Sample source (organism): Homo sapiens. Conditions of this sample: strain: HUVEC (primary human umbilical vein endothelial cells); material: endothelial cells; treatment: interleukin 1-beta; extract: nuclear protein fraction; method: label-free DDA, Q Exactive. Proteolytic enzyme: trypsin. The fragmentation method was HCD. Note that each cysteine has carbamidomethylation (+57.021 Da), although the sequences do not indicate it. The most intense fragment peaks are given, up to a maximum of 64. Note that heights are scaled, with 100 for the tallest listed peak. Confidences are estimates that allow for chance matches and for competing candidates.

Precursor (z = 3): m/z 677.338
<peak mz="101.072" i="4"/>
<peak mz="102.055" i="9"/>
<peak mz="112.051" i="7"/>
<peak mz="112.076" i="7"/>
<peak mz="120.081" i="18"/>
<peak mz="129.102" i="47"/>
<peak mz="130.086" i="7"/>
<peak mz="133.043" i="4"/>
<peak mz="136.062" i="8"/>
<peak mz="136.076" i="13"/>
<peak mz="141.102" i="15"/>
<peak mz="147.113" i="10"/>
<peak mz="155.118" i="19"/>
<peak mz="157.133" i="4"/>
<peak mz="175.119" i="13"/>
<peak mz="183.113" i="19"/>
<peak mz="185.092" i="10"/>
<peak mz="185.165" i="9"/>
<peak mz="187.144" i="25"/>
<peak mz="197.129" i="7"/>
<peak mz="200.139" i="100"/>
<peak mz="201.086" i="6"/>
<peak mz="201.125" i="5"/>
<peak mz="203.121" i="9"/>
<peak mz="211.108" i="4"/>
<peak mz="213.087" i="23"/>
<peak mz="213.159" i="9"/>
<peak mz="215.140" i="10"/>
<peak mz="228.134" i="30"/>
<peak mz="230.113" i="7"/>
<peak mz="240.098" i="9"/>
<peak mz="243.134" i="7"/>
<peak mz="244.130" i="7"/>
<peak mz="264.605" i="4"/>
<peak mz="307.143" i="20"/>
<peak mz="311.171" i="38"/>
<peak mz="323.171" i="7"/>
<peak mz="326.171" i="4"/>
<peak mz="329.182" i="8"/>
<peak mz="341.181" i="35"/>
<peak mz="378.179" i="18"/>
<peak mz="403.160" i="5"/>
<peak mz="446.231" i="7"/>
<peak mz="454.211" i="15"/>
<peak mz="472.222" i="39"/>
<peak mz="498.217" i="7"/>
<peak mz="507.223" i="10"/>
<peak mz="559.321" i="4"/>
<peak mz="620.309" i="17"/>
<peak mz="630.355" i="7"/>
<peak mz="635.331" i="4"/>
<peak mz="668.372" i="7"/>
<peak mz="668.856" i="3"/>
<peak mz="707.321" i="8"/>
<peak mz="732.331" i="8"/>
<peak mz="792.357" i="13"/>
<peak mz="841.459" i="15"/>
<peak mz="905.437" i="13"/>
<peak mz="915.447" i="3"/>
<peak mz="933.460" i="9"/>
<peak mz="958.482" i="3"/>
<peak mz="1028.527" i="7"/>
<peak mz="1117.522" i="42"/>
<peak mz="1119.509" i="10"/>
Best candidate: NITLPDKMPDLGDLEACK
Posterior probability: 99%
Molecular formula: C86H144N22O30S2
Monoisotopic mass: 2028.9860 Da
Cleavages seen: 11 of 17
Protein: Dystonin (DST, Q03001)
Observed mass: 2028.992 Da
Fragment matches:
m/z 147.113: y1
m/z 307.143: y2
m/z 378.179: y3
m/z 507.223: y4
m/z 620.309: y5
m/z 792.357: y7
m/z 905.437: y8
m/z 1117.522: y10
m/z 958.482: y17^2+
m/z 228.134: b2
m/z 329.182: b3
m/z 129.102: y1-H2O
m/z 130.086: y1-NH3
m/z 211.108: b2-NH3
m/z 311.171: b3-H2O
m/z 200.139: a2
m/z 326.171: int LPD
m/z 341.181: int PDK
m/z 472.222: int PDKM
m/z 498.217: int PDLGD
m/z 102.055: imm(E)
m/z 133.043: imm(C(cam))